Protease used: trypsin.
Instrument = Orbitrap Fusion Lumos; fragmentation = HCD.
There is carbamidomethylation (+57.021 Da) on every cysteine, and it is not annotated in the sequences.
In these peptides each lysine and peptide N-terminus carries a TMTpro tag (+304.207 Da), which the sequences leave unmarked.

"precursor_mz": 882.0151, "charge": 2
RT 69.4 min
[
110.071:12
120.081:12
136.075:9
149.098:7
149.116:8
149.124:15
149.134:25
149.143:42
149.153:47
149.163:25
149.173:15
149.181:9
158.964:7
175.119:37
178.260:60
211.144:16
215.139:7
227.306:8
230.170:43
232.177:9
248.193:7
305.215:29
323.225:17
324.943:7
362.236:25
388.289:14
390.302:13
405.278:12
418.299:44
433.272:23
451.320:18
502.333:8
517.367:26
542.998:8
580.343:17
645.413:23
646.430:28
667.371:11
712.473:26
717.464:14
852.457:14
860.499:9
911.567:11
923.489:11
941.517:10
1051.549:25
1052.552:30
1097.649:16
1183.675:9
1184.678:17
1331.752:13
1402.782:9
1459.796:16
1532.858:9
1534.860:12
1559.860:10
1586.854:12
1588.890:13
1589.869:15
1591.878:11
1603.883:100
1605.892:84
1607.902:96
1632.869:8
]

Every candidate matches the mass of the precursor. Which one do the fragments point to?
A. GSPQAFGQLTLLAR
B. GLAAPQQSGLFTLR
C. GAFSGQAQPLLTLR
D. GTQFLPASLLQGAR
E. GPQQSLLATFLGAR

Select C (GAFSGQAQPLLTLR). Counting the matched b and y ions gives 3 for A, 3 for B, 13 for C, 3 for D and 3 for E.

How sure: very strong
Annotation:
120.081	immonium F
175.119	y1
305.215	whole tag
362.236	b1
405.278	a2
433.272	b2
502.333	y4
580.343	b3
667.371	b4
712.473	y6
852.457	b6
911.567	y8
923.489	b7
1051.549	b8
1052.552	b8 isotope
1183.675	y11
1588.890	b13